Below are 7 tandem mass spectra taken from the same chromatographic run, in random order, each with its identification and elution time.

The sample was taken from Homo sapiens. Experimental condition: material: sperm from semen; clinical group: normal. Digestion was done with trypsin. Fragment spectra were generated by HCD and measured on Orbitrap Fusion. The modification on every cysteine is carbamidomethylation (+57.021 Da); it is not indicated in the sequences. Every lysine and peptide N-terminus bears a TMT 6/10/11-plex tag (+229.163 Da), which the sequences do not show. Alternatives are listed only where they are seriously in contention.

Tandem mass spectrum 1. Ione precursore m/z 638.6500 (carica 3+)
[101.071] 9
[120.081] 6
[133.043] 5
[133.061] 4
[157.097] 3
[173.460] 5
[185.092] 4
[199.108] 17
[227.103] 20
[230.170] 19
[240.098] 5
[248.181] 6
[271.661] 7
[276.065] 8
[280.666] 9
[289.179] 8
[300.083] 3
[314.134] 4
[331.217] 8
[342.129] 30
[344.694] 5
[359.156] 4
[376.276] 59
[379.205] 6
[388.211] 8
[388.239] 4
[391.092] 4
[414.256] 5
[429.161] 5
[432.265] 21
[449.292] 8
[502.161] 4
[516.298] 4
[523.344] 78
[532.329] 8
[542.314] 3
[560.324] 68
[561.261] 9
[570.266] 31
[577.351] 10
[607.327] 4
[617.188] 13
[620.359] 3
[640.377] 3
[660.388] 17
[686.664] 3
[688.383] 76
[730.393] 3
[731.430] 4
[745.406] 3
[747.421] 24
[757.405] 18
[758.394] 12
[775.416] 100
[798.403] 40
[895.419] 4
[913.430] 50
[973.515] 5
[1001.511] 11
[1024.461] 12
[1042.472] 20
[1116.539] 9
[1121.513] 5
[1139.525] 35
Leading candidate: TTQQSPEDCDFK, 0.99
Annotation:
[101.071] 9 "imm. Q"
[120.081] 6 "imm. F"
[133.043] 5 "imm. C(cam)"
[133.061] 4 "?"
[157.097] 3 "internal SP-CO"
[173.460] 5 "?"
[185.092] 4 "internal SP"
[199.108] 17 "internal PE-CO"
[227.103] 20 "internal PE"
[230.170] 19 "intact tag"
[240.098] 5 "?"
[248.181] 6 "?"
[271.661] 7 "?"
[276.065] 8 "internal DC"
[280.666] 9 "?"
[289.179] 8 "?"
[300.083] 3 "?"
[314.134] 4 "internal SPE"
[331.217] 8 "b1"
[342.129] 30 "internal PED"
[344.694] 5 "?"
[359.156] 4 "?"
[376.276] 59 "y1"
[379.205] 6 "?"
[388.211] 8 "?"
[388.239] 4 "?"
[391.092] 4 "internal DCD"
[414.256] 5 "b2-H2O"
[429.161] 5 "internal SPED"
[432.265] 21 "b2"
[449.292] 8 "?"
[502.161] 4 "internal PEDC"
[516.298] 4 "?"
[523.344] 78 "y2"
[532.329] 8 "a3"
[542.314] 3 "b3-H2O"
[560.324] 68 "b3"
[561.261] 9 "y7-H2O++"
[570.266] 31 "y7++"
[577.351] 10 "?"
[607.327] 4 "?"
[617.188] 13 "internal PEDCD"
[620.359] 3 "y3-H2O"
[640.377] 3 "?"
[660.388] 17 "a4"
[686.664] 3 "?"
[688.383] 76 "b4"
[730.393] 3 "?"
[731.430] 4 "?"
[745.406] 3 "?"
[747.421] 24 "a5"
[757.405] 18 "b5-H2O"
[758.394] 12 "b5-NH3"
[775.416] 100 "b5"
[798.403] 40 "y4"
[895.419] 4 "y5-H2O"
[913.430] 50 "y5"
[973.515] 5 "a7"
[1001.511] 11 "b7"
[1024.461] 12 "y6-H2O"
[1042.472] 20 "y6"
[1116.539] 9 "b8"
[1121.513] 5 "y7-H2O"
[1139.525] 35 "y7"
Elution time: 18.2 minutes

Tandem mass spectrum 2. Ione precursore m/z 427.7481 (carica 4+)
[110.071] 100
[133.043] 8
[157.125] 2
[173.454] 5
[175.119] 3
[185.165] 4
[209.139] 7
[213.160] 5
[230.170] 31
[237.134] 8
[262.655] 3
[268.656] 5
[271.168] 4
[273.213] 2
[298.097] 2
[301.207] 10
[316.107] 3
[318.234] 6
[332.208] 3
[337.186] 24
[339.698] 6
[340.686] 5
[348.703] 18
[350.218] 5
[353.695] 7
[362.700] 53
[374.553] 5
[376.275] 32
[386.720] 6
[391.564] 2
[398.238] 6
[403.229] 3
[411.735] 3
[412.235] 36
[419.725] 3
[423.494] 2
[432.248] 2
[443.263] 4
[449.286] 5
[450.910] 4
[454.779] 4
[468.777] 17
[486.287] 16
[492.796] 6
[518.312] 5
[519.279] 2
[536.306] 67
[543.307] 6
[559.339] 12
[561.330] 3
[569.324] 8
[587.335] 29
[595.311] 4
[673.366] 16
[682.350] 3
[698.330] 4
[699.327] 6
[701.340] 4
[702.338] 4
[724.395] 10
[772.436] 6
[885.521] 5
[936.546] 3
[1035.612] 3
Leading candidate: AQGTHVLVHCK, 0.99
Annotation:
[110.071] 100 "imm. H"
[133.043] 8 "imm. C(cam)"
[157.125] 2 "?"
[173.454] 5 "?"
[175.119] 3 "?"
[185.165] 4 "internal VL-CO"
[209.139] 7 "internal HV-CO"
[213.160] 5 "internal VL"
[230.170] 31 "intact tag"
[237.134] 8 "internal HV"
[262.655] 3 "?"
[268.656] 5 "y2++"
[271.168] 4 "?"
[273.213] 2 "a1"
[298.097] 2 "internal HC"
[301.207] 10 "b1"
[316.107] 3 "?"
[318.234] 6 "?"
[332.208] 3 "?"
[337.186] 24 "y3++"
[339.698] 6 "?"
[340.686] 5 "?"
[348.703] 18 "?"
[350.218] 5 "internal HVL"
[353.695] 7 "b5-H2O++"
[362.700] 53 "b5++"
[374.553] 5 "y7+++"
[376.275] 32 "y1"
[386.720] 6 "y4++"
[391.564] 2 "b9+++"
[398.238] 6 "?"
[403.229] 3 "b6-H2O++"
[411.735] 3 "?"
[412.235] 36 "b6++"
[419.725] 3 "?"
[423.494] 2 "prec-NH3++++"
[432.248] 2 "?"
[443.263] 4 "y5++"
[449.286] 5 "internal HVLV"
[450.910] 4 "?"
[454.779] 4 "?"
[468.777] 17 "b7++"
[486.287] 16 "b3"
[492.796] 6 "y6++"
[518.312] 5 "b8++"
[519.279] 2 "y2-NH3"
[536.306] 67 "y2"
[543.307] 6 "?"
[559.339] 12 "a4"
[561.330] 3 "y7++"
[569.324] 8 "b4-H2O"
[587.335] 29 "b4"
[595.311] 4 "?"
[673.366] 16 "y3"
[682.350] 3 "?"
[698.330] 4 "?"
[699.327] 6 "?"
[701.340] 4 "?"
[702.338] 4 "?"
[724.395] 10 "b5"
[772.436] 6 "y4"
[885.521] 5 "y5"
[936.546] 3 "b7"
[1035.612] 3 "b8"
Elution time: 12.5 minutes

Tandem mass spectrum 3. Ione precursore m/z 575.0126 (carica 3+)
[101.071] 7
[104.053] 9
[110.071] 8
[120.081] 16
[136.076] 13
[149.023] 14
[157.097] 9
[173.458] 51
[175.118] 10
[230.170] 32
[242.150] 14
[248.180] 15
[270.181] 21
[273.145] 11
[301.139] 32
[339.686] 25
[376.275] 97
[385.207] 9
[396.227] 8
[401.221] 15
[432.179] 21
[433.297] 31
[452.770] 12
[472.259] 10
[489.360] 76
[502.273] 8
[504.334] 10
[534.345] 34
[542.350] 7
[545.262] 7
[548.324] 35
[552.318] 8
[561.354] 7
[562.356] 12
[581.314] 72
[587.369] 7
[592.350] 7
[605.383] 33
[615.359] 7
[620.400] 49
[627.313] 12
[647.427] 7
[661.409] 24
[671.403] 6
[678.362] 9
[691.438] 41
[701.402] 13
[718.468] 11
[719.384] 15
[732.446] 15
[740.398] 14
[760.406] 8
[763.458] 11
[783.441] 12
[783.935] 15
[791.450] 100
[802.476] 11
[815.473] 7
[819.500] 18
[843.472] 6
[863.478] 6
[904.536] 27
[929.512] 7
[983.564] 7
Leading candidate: STYPLLQAMLK, 0.99
Annotation:
[101.071] 7 "imm. Q"
[104.053] 9 "imm. M"
[110.071] 8 "?"
[120.081] 16 "?"
[136.076] 13 "imm. Y"
[149.023] 14 "?"
[157.097] 9 "?"
[173.458] 51 "?"
[175.118] 10 "?"
[230.170] 32 "intact tag"
[242.150] 14 "internal LQ"
[248.180] 15 "?"
[270.181] 21 "?"
[273.145] 11 "?"
[301.139] 32 "?"
[339.686] 25 "?"
[376.275] 97 "y1"
[385.207] 9 "?"
[396.227] 8 "?"
[401.221] 15 "?"
[432.179] 21 "?"
[433.297] 31 "?"
[452.770] 12 "?"
[472.259] 10 "?"
[489.360] 76 "y2"
[502.273] 8 "?"
[504.334] 10 "?"
[534.345] 34 "?"
[542.350] 7 "?"
[545.262] 7 "?"
[548.324] 35 "?"
[552.318] 8 "?"
[561.354] 7 "?"
[562.356] 12 "?"
[581.314] 72 "b3"
[587.369] 7 "?"
[592.350] 7 "?"
[605.383] 33 "?"
[615.359] 7 "?"
[620.400] 49 "y3"
[627.313] 12 "?"
[647.427] 7 "?"
[661.409] 24 "?"
[671.403] 6 "?"
[678.362] 9 "b4"
[691.438] 41 "y4"
[701.402] 13 "?"
[718.468] 11 "?"
[719.384] 15 "?"
[732.446] 15 "?"
[740.398] 14 "?"
[760.406] 8 "?"
[763.458] 11 "a5"
[783.441] 12 "?"
[783.935] 15 "?"
[791.450] 100 "b5"
[802.476] 11 "y5-NH3"
[815.473] 7 "?"
[819.500] 18 "y5"
[843.472] 6 "?"
[863.478] 6 "?"
[904.536] 27 "b6"
[929.512] 7 "?"
[983.564] 7 "?"
Elution time: 34.3 minutes

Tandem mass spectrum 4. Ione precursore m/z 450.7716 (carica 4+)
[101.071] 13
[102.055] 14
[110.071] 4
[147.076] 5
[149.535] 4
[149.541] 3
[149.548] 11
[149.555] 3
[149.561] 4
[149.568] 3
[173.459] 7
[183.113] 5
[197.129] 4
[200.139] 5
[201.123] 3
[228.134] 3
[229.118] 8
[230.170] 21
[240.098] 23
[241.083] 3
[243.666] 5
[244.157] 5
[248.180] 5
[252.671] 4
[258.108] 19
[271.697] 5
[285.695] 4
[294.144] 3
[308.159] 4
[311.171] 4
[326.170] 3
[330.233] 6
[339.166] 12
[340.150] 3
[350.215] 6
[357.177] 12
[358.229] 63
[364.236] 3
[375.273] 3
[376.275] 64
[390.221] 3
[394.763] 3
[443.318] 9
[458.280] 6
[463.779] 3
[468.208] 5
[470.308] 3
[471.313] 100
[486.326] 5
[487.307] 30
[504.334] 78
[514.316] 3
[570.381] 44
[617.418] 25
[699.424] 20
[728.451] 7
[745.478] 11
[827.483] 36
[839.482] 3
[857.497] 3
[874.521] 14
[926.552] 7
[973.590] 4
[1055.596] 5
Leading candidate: QLVEQVEQIQK, 0.99
Annotation:
[101.071] 13 "imm. Q"
[102.055] 14 "imm. E"
[110.071] 4 "?"
[147.076] 5 "?"
[149.535] 4 "?"
[149.541] 3 "?"
[149.548] 11 "?"
[149.555] 3 "?"
[149.561] 4 "?"
[149.568] 3 "?"
[173.459] 7 "?"
[183.113] 5 "?"
[197.129] 4 "?"
[200.139] 5 "internal QV-CO"
[201.123] 3 "internal VE-CO"
[228.134] 3 "internal QV"
[229.118] 8 "internal VE"
[230.170] 21 "intact tag"
[240.098] 23 "internal EQ-H2O"
[241.083] 3 "?"
[243.666] 5 "?"
[244.157] 5 "y2-NH3++"
[248.180] 5 "?"
[252.671] 4 "y2++"
[258.108] 19 "internal EQ"
[271.697] 5 "?"
[285.695] 4 "?"
[294.144] 3 "?"
[308.159] 4 "?"
[311.171] 4 "?"
[326.170] 3 "?"
[330.233] 6 "a1"
[339.166] 12 "internal VEQ-H2O"
[340.150] 3 "?"
[350.215] 6 "?"
[357.177] 12 "internal VEQ"
[358.229] 63 "b1"
[364.236] 3 "?"
[375.273] 3 "?"
[376.275] 64 "y1"
[390.221] 3 "?"
[394.763] 3 "?"
[443.318] 9 "a2"
[458.280] 6 "?"
[463.779] 3 "?"
[468.208] 5 "?"
[470.308] 3 "?"
[471.313] 100 "b2"
[486.326] 5 "y2-H2O"
[487.307] 30 "?"
[504.334] 78 "y2"
[514.316] 3 "?"
[570.381] 44 "b3"
[617.418] 25 "y3"
[699.424] 20 "b4"
[728.451] 7 "y4-NH3"
[745.478] 11 "y4"
[827.483] 36 "b5"
[839.482] 3 "?"
[857.497] 3 "y5-NH3"
[874.521] 14 "y5"
[926.552] 7 "b6"
[973.590] 4 "y6"
[1055.596] 5 "b7"
Elution time: 25.3 minutes

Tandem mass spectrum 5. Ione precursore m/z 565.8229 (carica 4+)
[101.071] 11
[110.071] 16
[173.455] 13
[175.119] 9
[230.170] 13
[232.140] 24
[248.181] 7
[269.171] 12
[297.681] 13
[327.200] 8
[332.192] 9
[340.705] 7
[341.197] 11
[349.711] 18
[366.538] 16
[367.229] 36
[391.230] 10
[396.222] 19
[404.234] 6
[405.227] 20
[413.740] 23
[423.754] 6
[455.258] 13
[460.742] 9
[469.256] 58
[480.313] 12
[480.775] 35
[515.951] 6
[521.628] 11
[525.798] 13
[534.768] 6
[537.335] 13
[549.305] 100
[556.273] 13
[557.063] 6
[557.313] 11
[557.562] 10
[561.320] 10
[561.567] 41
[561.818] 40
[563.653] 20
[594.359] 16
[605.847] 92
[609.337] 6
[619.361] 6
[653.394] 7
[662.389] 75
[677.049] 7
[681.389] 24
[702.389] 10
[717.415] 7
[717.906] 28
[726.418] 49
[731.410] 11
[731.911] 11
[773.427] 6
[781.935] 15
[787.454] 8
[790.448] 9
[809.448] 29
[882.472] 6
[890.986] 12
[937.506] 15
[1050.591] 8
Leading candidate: HLGGSQQLLHNKQEGR, 0.99
Annotation:
[101.071] 11 "imm. Q"
[110.071] 16 "imm. H"
[173.455] 13 "?"
[175.119] 9 "y1"
[230.170] 13 "intact tag"
[232.140] 24 "y2"
[248.181] 7 "?"
[269.171] 12 "b3++"
[297.681] 13 "b4++"
[327.200] 8 "?"
[332.192] 9 "b5-H2O++"
[340.705] 7 "?"
[341.197] 11 "b5++"
[349.711] 18 "?"
[366.538] 16 "y7+++"
[367.229] 36 "b1"
[391.230] 10 "?"
[396.222] 19 "b6-H2O++"
[404.234] 6 "y8+++"
[405.227] 20 "b6++"
[413.740] 23 "?"
[423.754] 6 "y5++"
[455.258] 13 "?"
[460.742] 9 "b7-NH3++"
[469.256] 58 "b7++"
[480.313] 12 "b2"
[480.775] 35 "y6++"
[515.951] 6 "?"
[521.628] 11 "?"
[525.798] 13 "b8++"
[534.768] 6 "?"
[537.335] 13 "b3"
[549.305] 100 "y7++"
[556.273] 13 "?"
[557.063] 6 "?"
[557.313] 11 "?"
[557.562] 10 "?"
[561.320] 10 "prec-H2O++++"
[561.567] 41 "prec-NH3++++"
[561.818] 40 "prec-NH3++++ isotope"
[563.653] 20 "?"
[594.359] 16 "b4"
[605.847] 92 "y8++"
[609.337] 6 "?"
[619.361] 6 "?"
[653.394] 7 "a5"
[662.389] 75 "y9++"
[677.049] 7 "b14+++"
[681.389] 24 "b5"
[702.389] 10 "?"
[717.415] 7 "y10-H2O++"
[717.906] 28 "y10-NH3++"
[726.418] 49 "y10++"
[731.410] 11 "?"
[731.911] 11 "?"
[773.427] 6 "?"
[781.935] 15 "y11-NH3++"
[787.454] 8 "?"
[790.448] 9 "y11++"
[809.448] 29 "b6"
[882.472] 6 "y14-NH3++"
[890.986] 12 "y14++"
[937.506] 15 "b7"
[1050.591] 8 "b8"
Elution time: 13.8 minutes

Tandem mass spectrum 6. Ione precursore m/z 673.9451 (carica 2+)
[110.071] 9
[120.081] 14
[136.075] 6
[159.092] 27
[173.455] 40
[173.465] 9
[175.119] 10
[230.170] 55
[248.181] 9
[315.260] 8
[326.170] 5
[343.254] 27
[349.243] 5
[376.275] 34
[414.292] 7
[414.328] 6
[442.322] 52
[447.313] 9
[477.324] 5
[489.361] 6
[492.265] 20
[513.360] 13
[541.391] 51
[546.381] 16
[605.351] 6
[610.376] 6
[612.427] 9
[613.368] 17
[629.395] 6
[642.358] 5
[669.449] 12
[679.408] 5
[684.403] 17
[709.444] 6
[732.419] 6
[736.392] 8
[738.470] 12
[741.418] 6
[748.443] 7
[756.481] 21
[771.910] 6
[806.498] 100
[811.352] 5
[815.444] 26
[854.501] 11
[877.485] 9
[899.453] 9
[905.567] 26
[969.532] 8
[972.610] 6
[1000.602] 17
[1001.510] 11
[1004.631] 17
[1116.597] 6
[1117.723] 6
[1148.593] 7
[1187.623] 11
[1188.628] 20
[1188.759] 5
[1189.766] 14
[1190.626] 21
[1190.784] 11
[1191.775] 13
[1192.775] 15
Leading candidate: LVVPYGLK, 0.99
Annotation:
[110.071] 9 "?"
[120.081] 14 "?"
[136.075] 6 "imm. Y"
[159.092] 27 "?"
[173.455] 40 "?"
[173.465] 9 "?"
[175.119] 10 "?"
[230.170] 55 "intact tag"
[248.181] 9 "?"
[315.260] 8 "a1"
[326.170] 5 "?"
[343.254] 27 "b1"
[349.243] 5 "?"
[376.275] 34 "y1"
[414.292] 7 "?"
[414.328] 6 "a2"
[442.322] 52 "b2"
[447.313] 9 "?"
[477.324] 5 "?"
[489.361] 6 "y2"
[492.265] 20 "?"
[513.360] 13 "?"
[541.391] 51 "b3"
[546.381] 16 "y3"
[605.351] 6 "?"
[610.376] 6 "?"
[612.427] 9 "?"
[613.368] 17 "?"
[629.395] 6 "?"
[642.358] 5 "?"
[669.449] 12 "?"
[679.408] 5 "?"
[684.403] 17 "?"
[709.444] 6 "y4"
[732.419] 6 "?"
[736.392] 8 "?"
[738.470] 12 "?"
[741.418] 6 "?"
[748.443] 7 "?"
[756.481] 21 "?"
[771.910] 6 "?"
[806.498] 100 "y5"
[811.352] 5 "?"
[815.444] 26 "?"
[854.501] 11 "?"
[877.485] 9 "?"
[899.453] 9 "?"
[905.567] 26 "y6"
[969.532] 8 "?"
[972.610] 6 "?"
[1000.602] 17 "?"
[1001.510] 11 "?"
[1004.631] 17 "y7"
[1116.597] 6 "?"
[1117.723] 6 "?"
[1148.593] 7 "?"
[1187.623] 11 "?"
[1188.628] 20 "?"
[1188.759] 5 "?"
[1189.766] 14 "?"
[1190.626] 21 "?"
[1190.784] 11 "?"
[1191.775] 13 "?"
[1192.775] 15 "?"
Elution time: 36.1 minutes

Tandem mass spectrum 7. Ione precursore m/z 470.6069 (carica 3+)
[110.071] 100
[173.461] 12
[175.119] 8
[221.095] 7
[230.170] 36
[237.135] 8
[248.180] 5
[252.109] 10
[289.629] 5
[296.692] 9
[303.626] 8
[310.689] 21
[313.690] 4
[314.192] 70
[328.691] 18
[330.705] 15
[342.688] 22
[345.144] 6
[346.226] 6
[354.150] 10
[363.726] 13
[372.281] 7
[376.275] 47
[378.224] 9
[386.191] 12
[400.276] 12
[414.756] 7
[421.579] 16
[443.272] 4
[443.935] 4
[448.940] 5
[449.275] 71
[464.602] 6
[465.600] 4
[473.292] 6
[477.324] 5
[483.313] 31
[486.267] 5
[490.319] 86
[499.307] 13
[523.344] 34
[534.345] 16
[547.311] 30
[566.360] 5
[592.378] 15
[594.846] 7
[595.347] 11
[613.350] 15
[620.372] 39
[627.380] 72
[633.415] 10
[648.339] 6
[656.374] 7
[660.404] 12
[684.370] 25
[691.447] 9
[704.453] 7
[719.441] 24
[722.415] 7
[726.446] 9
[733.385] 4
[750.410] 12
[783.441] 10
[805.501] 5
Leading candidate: GLM(ox)HVHNK, 0.99
Annotation:
[110.071] 100 "imm. H"
[173.461] 12 "?"
[175.119] 8 "?"
[221.095] 7 "?"
[230.170] 36 "intact tag"
[237.135] 8 "internal HV"
[248.180] 5 "?"
[252.109] 10 "internal HN"
[289.629] 5 "?"
[296.692] 9 "?"
[303.626] 8 "?"
[310.689] 21 "?"
[313.690] 4 "?"
[314.192] 70 "y3++"
[328.691] 18 "?"
[330.705] 15 "?"
[342.688] 22 "b4++"
[345.144] 6 "?"
[346.226] 6 "?"
[354.150] 10 "?"
[363.726] 13 "y4++"
[372.281] 7 "a2"
[376.275] 47 "y1"
[378.224] 9 "?"
[386.191] 12 "?"
[400.276] 12 "b2"
[414.756] 7 "?"
[421.579] 16 "?"
[443.272] 4 "?"
[443.935] 4 "?"
[448.940] 5 "?"
[449.275] 71 "prec-CH4SO+++"
[464.602] 6 "prec-H2O+++"
[465.600] 4 "?"
[473.292] 6 "y2-NH3"
[477.324] 5 "?"
[483.313] 31 "b3-CH4SO"
[486.267] 5 "?"
[490.319] 86 "y2"
[499.307] 13 "?"
[523.344] 34 "?"
[534.345] 16 "?"
[547.311] 30 "b3"
[566.360] 5 "?"
[592.378] 15 "?"
[594.846] 7 "?"
[595.347] 11 "?"
[613.350] 15 "?"
[620.372] 39 "b4-CH4SO"
[627.380] 72 "y3"
[633.415] 10 "?"
[648.339] 6 "?"
[656.374] 7 "a4"
[660.404] 12 "?"
[684.370] 25 "b4"
[691.447] 9 "?"
[704.453] 7 "?"
[719.441] 24 "b5-CH4SO"
[722.415] 7 "?"
[726.446] 9 "y4"
[733.385] 4 "?"
[750.410] 12 "?"
[783.441] 10 "b5"
[805.501] 5 "?"
Elution time: 8.9 minutes